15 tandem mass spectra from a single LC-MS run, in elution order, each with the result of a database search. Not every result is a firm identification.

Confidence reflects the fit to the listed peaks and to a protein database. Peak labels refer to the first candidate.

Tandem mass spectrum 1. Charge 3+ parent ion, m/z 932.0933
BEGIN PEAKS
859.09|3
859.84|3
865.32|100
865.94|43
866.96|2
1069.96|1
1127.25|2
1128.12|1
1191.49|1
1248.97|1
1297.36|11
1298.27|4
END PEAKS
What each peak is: y22^3 = 865.32, y19^2 = 1127.25, y22^2 = 1297.36
Plausible peptides:
  SLPDQDENTTEIFNTETHAQYSPR picked at isotope +1 - 0.55
  none of these - 0.45
Measured neutral mass: 2793.258 Da (M+1 peak)

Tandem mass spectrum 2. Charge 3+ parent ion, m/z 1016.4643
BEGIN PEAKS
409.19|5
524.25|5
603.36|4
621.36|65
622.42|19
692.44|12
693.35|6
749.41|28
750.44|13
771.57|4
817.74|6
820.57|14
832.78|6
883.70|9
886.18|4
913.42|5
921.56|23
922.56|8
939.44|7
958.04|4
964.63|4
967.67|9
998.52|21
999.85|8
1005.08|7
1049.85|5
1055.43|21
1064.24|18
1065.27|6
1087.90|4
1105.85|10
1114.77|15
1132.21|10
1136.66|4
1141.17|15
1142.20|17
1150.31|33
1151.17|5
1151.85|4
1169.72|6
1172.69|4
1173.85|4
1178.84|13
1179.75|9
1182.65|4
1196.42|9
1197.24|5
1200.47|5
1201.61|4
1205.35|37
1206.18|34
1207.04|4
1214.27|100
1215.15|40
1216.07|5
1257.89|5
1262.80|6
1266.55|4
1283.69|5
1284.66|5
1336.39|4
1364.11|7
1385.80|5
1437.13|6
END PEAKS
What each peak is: y3 = 409.19, y4 = 524.25, y5-18 = 603.36, y5 = 621.36, y5 M+1 = 622.42, y6 = 692.44, y6 M+1 = 693.35, y7 = 749.41, y7 M+1 = 750.44, y8 = 820.57, b16^2 = 886.18, y9 = 921.56, y9 M+1 = 922.56, y19^2 = 939.44, b20^2 = 1064.24, b21-18^2 = 1105.85, b21^2 = 1114.77, b22-18^2 = 1141.17, b22^2 = 1150.31, b23-18^2 = 1169.72, b23^2 = 1178.84, b24-18^2 = 1205.35, b24^2 = 1214.27, b25^2 = 1262.80, b11-17 = 1266.55, b11 = 1283.69, b11 M+1 = 1284.66, b28^2 = 1437.13
Plausible peptides:
  EMAHDDNM(ox)PILTPTSTAADVTAGAPN(deam)SFR - 0.50
  EM(ox)AHDDNMPILTPTSTAADVTAGAPN(deam)SFR - 0.40
Same sequence; the site is what is uncertain.
Measured neutral mass: 3046.371 Da

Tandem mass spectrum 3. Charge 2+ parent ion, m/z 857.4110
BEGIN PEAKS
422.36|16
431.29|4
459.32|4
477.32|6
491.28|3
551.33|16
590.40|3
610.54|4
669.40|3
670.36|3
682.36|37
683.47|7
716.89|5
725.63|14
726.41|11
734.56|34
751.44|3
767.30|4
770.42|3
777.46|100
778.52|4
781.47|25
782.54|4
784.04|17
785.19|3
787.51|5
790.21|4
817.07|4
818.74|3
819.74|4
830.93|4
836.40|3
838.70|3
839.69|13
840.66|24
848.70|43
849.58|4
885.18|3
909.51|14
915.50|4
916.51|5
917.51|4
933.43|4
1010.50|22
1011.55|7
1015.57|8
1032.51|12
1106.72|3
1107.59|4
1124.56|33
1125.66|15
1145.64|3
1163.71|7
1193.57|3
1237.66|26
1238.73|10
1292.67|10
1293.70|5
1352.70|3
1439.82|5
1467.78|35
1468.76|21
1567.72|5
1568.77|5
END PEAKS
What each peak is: y3 = 422.36, b4-18 = 459.32, b4 = 477.32, y4 = 551.33, b5 = 590.40, y5 = 682.36, y5 M+1 = 683.47, y12-18^2 = 725.63, y12^2 = 734.56, a7 = 777.46, y6 = 781.47, y6 M+1 = 782.54, y13^2 = 784.04, b7-18 = 787.51, precursor-18^2 = 848.70, y7 = 909.51, b8-18 = 915.50, b8-17 = 916.51, b8-17 M+1 = 917.51, b8 = 933.43, y8 = 1010.50, y8 M+1 = 1011.55, b9-17 = 1015.57, b9 = 1032.51, y9-18 = 1106.72, y9-17 = 1107.59, y9 = 1124.56, y9 M+1 = 1125.66, b10-18 = 1145.64, b10 = 1163.71, y10 = 1237.66, y10 M+1 = 1238.73, b11 = 1292.67, b11 M+1 = 1293.70, y11 = 1352.70, b12 = 1439.82, y12 = 1467.78, y12 M+1 = 1468.76, b13 = 1567.72, b13 M+1 = 1568.77
Plausible peptides:
  FVN(deam)DLNTQVMEFQK - 0.99
Theoretical neutral mass: 1712.8080 Da; Share of listed intensity explained: 83%; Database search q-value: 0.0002; Measured neutral mass: 1712.807 Da; Stretches of unproven order: none

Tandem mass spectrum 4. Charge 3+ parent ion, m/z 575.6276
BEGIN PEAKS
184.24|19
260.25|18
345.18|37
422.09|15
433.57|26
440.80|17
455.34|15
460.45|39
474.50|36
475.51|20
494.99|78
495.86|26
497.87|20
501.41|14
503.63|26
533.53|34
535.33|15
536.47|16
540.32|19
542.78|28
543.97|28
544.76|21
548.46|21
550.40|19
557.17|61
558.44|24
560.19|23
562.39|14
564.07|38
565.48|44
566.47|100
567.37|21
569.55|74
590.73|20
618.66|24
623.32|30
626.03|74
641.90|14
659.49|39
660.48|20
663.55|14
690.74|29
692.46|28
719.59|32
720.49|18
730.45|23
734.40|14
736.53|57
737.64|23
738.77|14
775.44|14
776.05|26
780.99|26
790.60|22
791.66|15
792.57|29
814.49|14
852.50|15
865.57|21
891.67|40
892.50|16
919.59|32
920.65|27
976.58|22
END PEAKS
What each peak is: y3 = 345.18, b7^2 = 433.57, b4 = 460.45, y4 = 474.50, y9^2 = 494.99, b8^2 = 497.87, b9^2 = 533.53, precursor-18^3 = 569.55, b10^2 = 590.73, b5 = 623.32, b11^2 = 626.03, y6 = 659.49, y6 M+1 = 660.48, b12^2 = 690.74, y7 = 730.45, b6 = 736.53, b6 M+1 = 737.64, b14^2 = 775.44, b7 = 865.57
Plausible peptides:
  FAQLYIEEANAEGIR picked at isotope +1 - 0.99
Theoretical neutral mass: 1722.8577 Da; Share of listed intensity explained: 39%; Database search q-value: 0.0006; Measured neutral mass: 1723.861 Da (M+1 peak); Stretches of unproven order: F1-L4, G13-I14

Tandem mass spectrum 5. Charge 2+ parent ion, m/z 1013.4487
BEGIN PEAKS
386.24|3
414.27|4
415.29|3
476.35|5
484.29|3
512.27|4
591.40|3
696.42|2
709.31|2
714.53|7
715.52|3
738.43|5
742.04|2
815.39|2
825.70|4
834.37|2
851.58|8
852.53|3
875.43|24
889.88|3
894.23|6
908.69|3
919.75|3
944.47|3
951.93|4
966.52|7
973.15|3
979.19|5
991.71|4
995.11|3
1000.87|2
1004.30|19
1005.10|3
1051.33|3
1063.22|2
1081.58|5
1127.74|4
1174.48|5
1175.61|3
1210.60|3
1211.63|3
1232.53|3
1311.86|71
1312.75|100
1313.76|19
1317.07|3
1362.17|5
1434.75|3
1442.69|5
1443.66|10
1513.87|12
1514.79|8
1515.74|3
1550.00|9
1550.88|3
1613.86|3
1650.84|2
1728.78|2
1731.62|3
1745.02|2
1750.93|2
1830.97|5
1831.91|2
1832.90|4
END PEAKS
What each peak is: y4 = 476.35, a5 = 484.29, b5 = 512.27, y5 = 591.40, b7-18 = 696.42, b7 = 714.53, b7 M+1 = 715.52, y6 = 738.43, b8 = 815.39, y7 = 851.58, y7 M+1 = 852.53, b16^2 = 875.43, b9 = 944.47, y8 = 966.52, precursor-18^2 = 1004.30, y9 = 1081.58, b11 = 1174.48, b11 M+1 = 1175.61, y10 = 1210.60, y10 M+1 = 1211.63, y11 = 1311.86, b13 = 1434.75, y12 = 1442.69, y13 = 1513.87, y13 M+1 = 1514.79, b14 = 1550.00, b14 M+1 = 1550.88, b15 = 1650.84, y16 = 1830.97, y16 M+1 = 1831.91
Plausible peptides:
  HGSMVAMTEDDLFDTVEK picked at isotope +1 - 0.99
Theoretical neutral mass: 2023.8867 Da; Share of listed intensity explained: 51%; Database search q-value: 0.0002; Measured neutral mass: 2024.883 Da (M+1 peak); Stretches of unproven order: H1-G2, S3-V5, E17-K18

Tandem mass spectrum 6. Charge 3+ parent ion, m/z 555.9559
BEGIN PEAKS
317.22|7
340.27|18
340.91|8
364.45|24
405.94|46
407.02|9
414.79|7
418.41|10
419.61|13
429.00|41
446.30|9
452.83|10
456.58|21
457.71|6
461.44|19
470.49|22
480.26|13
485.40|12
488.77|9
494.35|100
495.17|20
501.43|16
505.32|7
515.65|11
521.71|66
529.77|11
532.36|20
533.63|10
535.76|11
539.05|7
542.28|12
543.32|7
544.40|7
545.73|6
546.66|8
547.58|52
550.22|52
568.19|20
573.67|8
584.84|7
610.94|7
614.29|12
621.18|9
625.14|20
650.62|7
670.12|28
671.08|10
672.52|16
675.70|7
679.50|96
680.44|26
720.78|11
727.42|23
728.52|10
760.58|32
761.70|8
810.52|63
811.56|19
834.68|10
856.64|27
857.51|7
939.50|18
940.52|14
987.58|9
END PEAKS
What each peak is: y3 = 317.22, y6^2 = 340.27, b7^2 = 364.45, y7^2 = 405.94, y4 = 418.41, b8^2 = 429.00, y8^2 = 470.49, b9-18^2 = 485.40, b9^2 = 494.35, b5 = 501.43, y5 = 532.36, precursor-18^3 = 550.22, b10^2 = 568.19, b6 = 614.29, b11^2 = 625.14, y6 = 679.50, y6 M+1 = 680.44, b7 = 727.42, b7 M+1 = 728.52, b14^2 = 760.58, y7 = 810.52, y7 M+1 = 811.56, b8 = 856.64, b8 M+1 = 857.51, y8 = 939.50, y8 M+1 = 940.52, b9 = 987.58
Plausible peptides:
  GKN(deam)AELLEMFNTGLK - 0.95
Theoretical neutral mass: 1664.8444 Da; Share of listed intensity explained: 61%; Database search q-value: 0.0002; Measured neutral mass: 1664.846 Da; Stretches of unproven order: G1-E5, G13-L14

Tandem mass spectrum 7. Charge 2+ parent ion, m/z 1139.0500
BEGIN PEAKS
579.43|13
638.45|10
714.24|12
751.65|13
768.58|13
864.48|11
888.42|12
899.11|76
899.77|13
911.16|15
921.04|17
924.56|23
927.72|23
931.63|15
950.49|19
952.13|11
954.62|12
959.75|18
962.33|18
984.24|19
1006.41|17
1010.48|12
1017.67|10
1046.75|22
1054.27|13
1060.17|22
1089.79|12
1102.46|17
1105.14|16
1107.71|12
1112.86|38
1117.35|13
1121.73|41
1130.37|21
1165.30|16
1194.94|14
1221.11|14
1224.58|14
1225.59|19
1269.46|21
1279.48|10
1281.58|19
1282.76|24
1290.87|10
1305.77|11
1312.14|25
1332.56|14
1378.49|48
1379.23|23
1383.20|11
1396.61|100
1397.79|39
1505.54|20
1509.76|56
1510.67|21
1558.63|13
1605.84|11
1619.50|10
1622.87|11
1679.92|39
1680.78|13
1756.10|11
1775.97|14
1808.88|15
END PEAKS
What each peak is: y5 = 579.43, b6-17 = 638.45, b7 = 768.58, b8-17 = 864.48, precursor-18^2 = 1130.37, y11 = 1224.58, b12 = 1269.46, y12 = 1281.58, y13 = 1396.61, y13 M+1 = 1397.79, y14 = 1509.76, y14 M+1 = 1510.67, y15-17 = 1605.84, y15 = 1622.87, y16 = 1679.92, y17 = 1808.88
Plausible peptides:
  QNIIEGILN(deam)GSEDQADTLM(ox)AK - 0.85
  none of these - 0.15
Theoretical neutral mass: 2276.0842 Da; Share of listed intensity explained: 32%; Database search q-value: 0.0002; Measured neutral mass: 2276.085 Da; Stretches of unproven order: Q1-I4, S11-E12, D13-D16, T17-K21

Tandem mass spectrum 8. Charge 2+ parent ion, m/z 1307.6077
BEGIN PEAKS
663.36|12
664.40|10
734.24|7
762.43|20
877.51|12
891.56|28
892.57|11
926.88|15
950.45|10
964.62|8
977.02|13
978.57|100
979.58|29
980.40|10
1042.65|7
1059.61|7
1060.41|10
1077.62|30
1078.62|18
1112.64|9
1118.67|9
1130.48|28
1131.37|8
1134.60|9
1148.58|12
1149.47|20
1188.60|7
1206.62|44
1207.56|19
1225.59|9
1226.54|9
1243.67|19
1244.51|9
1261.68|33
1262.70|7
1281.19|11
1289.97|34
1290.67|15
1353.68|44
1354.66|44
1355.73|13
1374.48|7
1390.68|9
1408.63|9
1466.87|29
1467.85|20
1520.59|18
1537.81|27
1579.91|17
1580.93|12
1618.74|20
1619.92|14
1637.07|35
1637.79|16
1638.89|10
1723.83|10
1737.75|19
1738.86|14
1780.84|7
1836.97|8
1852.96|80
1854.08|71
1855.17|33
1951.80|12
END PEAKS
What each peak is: b6 = 663.36, b7 = 762.43, b8 = 877.51, y8 = 891.56, y8 M+1 = 892.57, y9 = 978.57, y9 M+1 = 979.58, y10-18 = 1059.61, y10 = 1077.62, y10 M+1 = 1078.62, b11 = 1148.58, y11-18 = 1188.60, y11 = 1206.62, y11 M+1 = 1207.56, b12-18 = 1243.67, b12-18 M+1 = 1244.51, b12 = 1261.68, b12 M+1 = 1262.70, y12 = 1353.68, y12 M+1 = 1354.66, b13-18 = 1390.68, b13 = 1408.63, y13 = 1466.87, y13 M+1 = 1467.85, b14 = 1537.81, y14 = 1579.91, y14 M+1 = 1580.93, b16 = 1723.83, b17 = 1780.84, y17 = 1852.96, y17 M+1 = 1854.08
Plausible peptides:
  AFVDDDVN(deam)GTLLFEVSGSEDNIEK - 0.90
Theoretical neutral mass: 2613.1970 Da; Share of listed intensity explained: 63%; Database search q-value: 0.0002; Measured neutral mass: 2613.201 Da; Stretches of unproven order: A1-D6, G9-T10, S18-K24

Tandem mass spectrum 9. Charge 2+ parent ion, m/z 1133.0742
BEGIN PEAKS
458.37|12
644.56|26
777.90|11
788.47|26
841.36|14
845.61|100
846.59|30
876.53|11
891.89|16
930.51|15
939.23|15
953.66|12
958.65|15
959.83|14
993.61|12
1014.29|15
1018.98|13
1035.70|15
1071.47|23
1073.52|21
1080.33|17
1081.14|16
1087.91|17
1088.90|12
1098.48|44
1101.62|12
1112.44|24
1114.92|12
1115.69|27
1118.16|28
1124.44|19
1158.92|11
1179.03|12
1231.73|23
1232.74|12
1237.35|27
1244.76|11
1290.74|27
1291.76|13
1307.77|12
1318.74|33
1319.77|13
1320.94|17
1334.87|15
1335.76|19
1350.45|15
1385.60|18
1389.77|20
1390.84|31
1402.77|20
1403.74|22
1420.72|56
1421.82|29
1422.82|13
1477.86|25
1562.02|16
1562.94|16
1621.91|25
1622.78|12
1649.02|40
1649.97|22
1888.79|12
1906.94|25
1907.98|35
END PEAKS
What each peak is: y4 = 458.37, y6 = 644.56, y8 = 788.47, y9 = 845.61, y9 M+1 = 846.59, b9 = 876.53, y19^2 = 939.23, y10 = 958.65, y11 = 1071.47, precursor-18^2 = 1124.44, y12 = 1231.73, y12 M+1 = 1232.74, b13 = 1307.77, y13 = 1318.74, y13 M+1 = 1319.77, y14 = 1389.77, b14-18 = 1402.77, b14 = 1420.72, b14 M+1 = 1421.82, b15 = 1477.86, y16 = 1562.02, y16 M+1 = 1562.94, b17 = 1621.91, b17 M+1 = 1622.78, y17 = 1649.02, y17 M+1 = 1649.97, b20-18 = 1888.79, b20 = 1906.94, b20 M+1 = 1907.98
Plausible peptides:
  GIAM(ox)EVSTAASC(cam)LIGGSN(deam)AVIVK - 0.90
Theoretical neutral mass: 2264.1392 Da; Share of listed intensity explained: 54%; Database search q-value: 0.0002; Measured neutral mass: 2264.134 Da; Stretches of unproven order: G1-M4, E5-V6, T8-A9, G16-S17, N18-A19, I21-K23

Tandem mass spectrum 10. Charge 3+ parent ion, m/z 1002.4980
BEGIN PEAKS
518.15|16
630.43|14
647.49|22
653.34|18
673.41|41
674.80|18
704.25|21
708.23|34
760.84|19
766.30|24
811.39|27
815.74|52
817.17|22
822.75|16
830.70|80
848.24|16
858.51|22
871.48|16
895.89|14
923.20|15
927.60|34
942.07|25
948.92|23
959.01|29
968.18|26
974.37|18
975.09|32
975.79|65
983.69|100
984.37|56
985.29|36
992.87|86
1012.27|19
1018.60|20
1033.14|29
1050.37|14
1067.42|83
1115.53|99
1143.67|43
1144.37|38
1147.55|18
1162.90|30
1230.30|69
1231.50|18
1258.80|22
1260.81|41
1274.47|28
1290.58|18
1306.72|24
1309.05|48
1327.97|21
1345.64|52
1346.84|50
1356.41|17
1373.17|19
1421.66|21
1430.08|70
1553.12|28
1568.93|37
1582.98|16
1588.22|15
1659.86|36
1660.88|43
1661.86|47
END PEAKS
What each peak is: y4 = 518.15, y5 or b6 = 647.49, y11^2 = 673.41, b14^2 = 766.30, b15^2 = 830.70, y14^2 = 858.51, b8-18 or y7-18 = 871.48, y15^2 = 923.20, y8 = 1018.60, y19^2 = 1115.53, y9 = 1147.55, y21^2 = 1230.30, b23^2 = 1309.05, y11 = 1345.64, y11 M+1 = 1346.84, b24^2 = 1373.17, b25^2 = 1430.08, b15 = 1659.86, b15 M+1 = 1660.88
Plausible peptides:
  ADFVLTEIAEAEKLEPTEEELEEEIK picked at isotope +1 - 0.99
Theoretical neutral mass: 3003.4700 Da; Share of listed intensity explained: 35%; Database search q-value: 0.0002; Measured neutral mass: 3004.472 Da (M+1 peak); Stretches of unproven order: A1-L5, T6-E7, I8-A11, K13-L14, P16-T17, E19-E22

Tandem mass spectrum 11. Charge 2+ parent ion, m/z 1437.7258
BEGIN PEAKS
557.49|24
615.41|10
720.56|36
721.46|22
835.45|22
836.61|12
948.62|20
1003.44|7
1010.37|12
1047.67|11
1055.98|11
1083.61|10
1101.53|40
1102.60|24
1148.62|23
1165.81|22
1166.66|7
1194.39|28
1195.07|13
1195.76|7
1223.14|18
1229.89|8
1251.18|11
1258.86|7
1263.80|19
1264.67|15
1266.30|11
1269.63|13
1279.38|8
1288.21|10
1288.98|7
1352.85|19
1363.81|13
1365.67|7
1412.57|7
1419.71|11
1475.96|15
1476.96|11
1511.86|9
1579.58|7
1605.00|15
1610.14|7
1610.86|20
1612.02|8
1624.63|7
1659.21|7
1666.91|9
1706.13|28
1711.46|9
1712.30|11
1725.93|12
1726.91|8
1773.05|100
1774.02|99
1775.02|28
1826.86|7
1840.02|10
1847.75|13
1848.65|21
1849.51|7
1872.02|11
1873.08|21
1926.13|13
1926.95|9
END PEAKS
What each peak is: y5 = 557.49, y6 = 720.56, y6 M+1 = 721.46, y7 = 835.45, y7 M+1 = 836.61, y8 = 948.62, y9 = 1047.67, b12-18 = 1083.61, b12 = 1101.53, b12 M+1 = 1102.60, y10 = 1148.62, y22^2 = 1165.81, y23^2 = 1194.39, y11 = 1263.80, y11 M+1 = 1264.67, b14 = 1269.63, y25-18^2 = 1279.38, y25^2 = 1288.21, y13 = 1475.96, y13 M+1 = 1476.96, b16 = 1511.86, y14 = 1605.00, b17 = 1610.86, b17 M+1 = 1612.02, b18 = 1725.93, b18 M+1 = 1726.91, y16 = 1773.05, y16 M+1 = 1774.02, b19 = 1826.86, y17 = 1872.02, b20 = 1926.13, b20 M+1 = 1926.95
Plausible peptides:
  AVQMGGPSGGC(cam)VPAELVDTVIDYPSIIK picked at isotope +1 - 0.99
Theoretical neutral mass: 2872.4351 Da; Share of listed intensity explained: 65%; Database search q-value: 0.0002; Measured neutral mass: 2873.437 Da (M+1 peak); Stretches of unproven order: A1-Q3, M4-G5, P7-C11, P13-A14, P24-K28

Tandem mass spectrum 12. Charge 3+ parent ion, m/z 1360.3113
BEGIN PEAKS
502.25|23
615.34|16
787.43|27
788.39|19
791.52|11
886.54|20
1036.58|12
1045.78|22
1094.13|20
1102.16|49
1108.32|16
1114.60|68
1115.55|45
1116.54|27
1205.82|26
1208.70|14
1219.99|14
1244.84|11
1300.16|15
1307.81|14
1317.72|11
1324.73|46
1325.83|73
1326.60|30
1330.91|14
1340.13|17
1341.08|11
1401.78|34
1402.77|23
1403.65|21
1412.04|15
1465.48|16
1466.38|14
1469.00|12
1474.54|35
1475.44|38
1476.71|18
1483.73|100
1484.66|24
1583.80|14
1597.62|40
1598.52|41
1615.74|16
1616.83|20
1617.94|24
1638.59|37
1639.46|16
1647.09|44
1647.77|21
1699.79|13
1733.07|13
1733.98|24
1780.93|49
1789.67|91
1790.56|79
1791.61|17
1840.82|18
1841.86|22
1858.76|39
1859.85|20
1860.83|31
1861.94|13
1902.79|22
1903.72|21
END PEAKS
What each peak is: y4 = 502.25, y5 = 615.34, y7 = 787.43, y8 = 886.54, b19-18^2 = 1045.78, b20-18^2 or y30-18^3 = 1102.16, y10 = 1114.60, y10 M+1 = 1115.55, y12 = 1324.73, b24-18^2 = 1325.83, y24^2 = 1340.13, b13 = 1401.78, b13 M+1 = 1402.77, y15 = 1583.80, b29^2 = 1597.62, b15 = 1615.74, b30^2 = 1647.09, b32^2 = 1733.07, b33^2 = 1789.67, y17-18 = 1840.82, y17-17 = 1841.86, y17 = 1858.76, y17 M+1 = 1859.85, b35^2 = 1902.79
Plausible peptides:
  N(deam)GQLAC(cam)IVDKETATIDYLTIC(cam)DDGSPLPMVGDLPEKE - 0.50
  none of these - 0.50
Measured neutral mass: 4077.912 Da

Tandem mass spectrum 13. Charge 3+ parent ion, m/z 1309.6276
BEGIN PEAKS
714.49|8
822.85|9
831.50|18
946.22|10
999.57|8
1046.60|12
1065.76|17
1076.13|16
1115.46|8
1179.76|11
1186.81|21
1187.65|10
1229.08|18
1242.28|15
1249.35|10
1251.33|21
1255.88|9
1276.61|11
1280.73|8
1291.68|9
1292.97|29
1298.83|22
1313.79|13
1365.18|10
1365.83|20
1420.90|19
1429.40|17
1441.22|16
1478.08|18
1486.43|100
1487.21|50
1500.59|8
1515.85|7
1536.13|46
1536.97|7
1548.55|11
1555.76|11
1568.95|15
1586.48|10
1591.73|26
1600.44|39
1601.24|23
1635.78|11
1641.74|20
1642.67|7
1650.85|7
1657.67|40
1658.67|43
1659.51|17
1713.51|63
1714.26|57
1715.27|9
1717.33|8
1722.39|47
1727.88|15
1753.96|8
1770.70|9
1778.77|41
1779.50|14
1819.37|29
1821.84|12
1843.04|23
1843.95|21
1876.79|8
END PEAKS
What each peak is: y9 = 831.50, y10 = 946.22, y19-18^2 = 999.57, y20^2 = 1065.76, b18-18^2 = 1076.13, y22^2 = 1186.81, y33^3 = 1229.08, y23^2 = 1251.33, y25^2 = 1365.18, y26^2 = 1429.40, y27^2 = 1486.43, y15 = 1515.85, y28^2 = 1536.13, b26^2 = 1548.55, y29^2 = 1600.44, b28^2 = 1641.74, y30^2 = 1657.67, b30-18^2 = 1717.33, y32^2 or b15-18 = 1778.77, b32^2 = 1819.37, y33^2 = 1843.04
Plausible peptides:
  IQEIQDEVNQDIEELNEELEALQKEDGEAVADAAK picked at isotope +1 - 0.35
  IQEIQDEVN(deam)QDIEELNEELEALQKEDGEAVADAAK - 0.25
  IQEIQ(deam)DEVNQDIEELNEELEALQKEDGEAVADAAK - 0.10
  IQEIQDEVNQ(deam)DIEELNEELEALQKEDGEAVADAAK - 0.10
  none of these - 0.20
Measured neutral mass: 3925.861 Da (M+1 peak)

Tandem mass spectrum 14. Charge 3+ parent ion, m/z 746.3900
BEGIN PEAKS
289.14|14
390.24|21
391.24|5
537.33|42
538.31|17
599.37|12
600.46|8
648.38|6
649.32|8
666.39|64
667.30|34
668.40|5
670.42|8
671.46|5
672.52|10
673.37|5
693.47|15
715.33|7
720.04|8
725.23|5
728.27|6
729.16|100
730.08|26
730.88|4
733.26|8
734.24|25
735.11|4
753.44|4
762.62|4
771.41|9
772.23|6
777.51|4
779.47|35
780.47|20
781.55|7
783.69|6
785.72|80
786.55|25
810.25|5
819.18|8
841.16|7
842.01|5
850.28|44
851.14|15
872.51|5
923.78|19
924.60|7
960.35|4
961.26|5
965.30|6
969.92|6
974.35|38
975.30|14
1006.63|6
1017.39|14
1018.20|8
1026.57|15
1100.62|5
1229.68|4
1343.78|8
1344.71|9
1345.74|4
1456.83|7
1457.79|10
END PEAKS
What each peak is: y2 = 289.14, y3 = 390.24, y3 M+1 = 391.24, y4 = 537.33, y4 M+1 = 538.31, b6 = 599.37, y5-18 = 648.38, y5-17 = 649.32, y5 = 666.39, y5 M+1 = 667.30, b7 = 670.42, b13^2 = 672.52, b14-18^2 = 720.04, b14^2 = 729.16, b8-18 = 753.44, b8 = 771.41, b8 M+1 = 772.23, y6 = 779.47, y6 M+1 = 780.47, y13^2 = 783.69, b15^2 = 785.72, y14^2 = 819.18, b16-18^2 = 841.16, b16^2 = 850.28, b9 = 872.51, b17^2 = 923.78, b18^2 = 974.35, y8 = 1006.63, b11 = 1100.62, b12 = 1229.68, b13 = 1343.78, b14 = 1456.83
Plausible peptides:
  IALSDVATTDLENLIEFTNR picked at isotope +2 - 0.95
Theoretical neutral mass: 2234.1430 Da; Share of listed intensity explained: 70%; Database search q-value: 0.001; Measured neutral mass: 2236.148 Da (M+2 peak); Stretches of unproven order: I1-V6, D10-L11, N19-R20

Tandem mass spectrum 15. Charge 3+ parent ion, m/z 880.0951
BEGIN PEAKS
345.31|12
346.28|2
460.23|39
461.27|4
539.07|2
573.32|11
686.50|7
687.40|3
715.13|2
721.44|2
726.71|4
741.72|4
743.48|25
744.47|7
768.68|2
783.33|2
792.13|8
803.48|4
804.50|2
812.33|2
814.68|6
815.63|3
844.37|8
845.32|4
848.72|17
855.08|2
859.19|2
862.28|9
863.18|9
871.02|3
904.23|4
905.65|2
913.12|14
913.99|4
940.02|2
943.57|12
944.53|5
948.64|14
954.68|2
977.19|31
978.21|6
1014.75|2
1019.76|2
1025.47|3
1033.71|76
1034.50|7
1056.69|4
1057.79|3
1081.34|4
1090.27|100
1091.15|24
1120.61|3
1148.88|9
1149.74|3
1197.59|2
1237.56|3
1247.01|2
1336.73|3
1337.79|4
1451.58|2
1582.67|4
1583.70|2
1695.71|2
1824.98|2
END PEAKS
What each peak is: y3 = 345.31, y4 = 460.23, y4 M+1 = 461.27, y5 = 573.32, y6 = 686.50, y6 M+1 = 687.40, y7 = 743.48, y7 M+1 = 744.47, b16^2 = 792.13, b17^2 = 848.72, b18^2 = 913.12, y9 = 943.57, b19^2 = 948.64, b20^2 = 977.19, b21^2 = 1033.71, y10 = 1056.69, y10 M+1 = 1057.79, b22^2 = 1090.27, y22^2 = 1148.88, b14 = 1337.79, b15 = 1451.58, b16 = 1582.67, b16 M+1 = 1583.70, b17 = 1695.71, b18 = 1824.98
Plausible peptides:
  DAGVGFN(deam)AATGEFVNMIEAGIIDPTK - 0.50
  DAGVGFNAATGEFVN(deam)MIEAGIIDPTK - 0.35
Same sequence; the site is what is uncertain.
Measured neutral mass: 2637.263 Da

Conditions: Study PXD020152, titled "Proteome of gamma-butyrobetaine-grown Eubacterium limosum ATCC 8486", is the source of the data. Species sampled: Eubacterium limosum. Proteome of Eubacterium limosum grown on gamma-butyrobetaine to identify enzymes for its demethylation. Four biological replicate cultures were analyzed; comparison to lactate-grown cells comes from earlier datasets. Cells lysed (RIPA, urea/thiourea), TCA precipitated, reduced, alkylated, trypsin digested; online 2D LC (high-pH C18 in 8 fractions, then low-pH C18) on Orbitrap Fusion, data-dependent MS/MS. Recorded for this sample: strain: ATCC 8486; genome: CP019962.1; material: cells; treatment: gamma-butyrobetaine as growth substrate; dose: 50 mM; medium: defined anaerobic low salt medium. Digestion enzyme: trypsin. Which instrument? Orbitrap Fusion. Fragment m/z values are accurate only to about 0.5.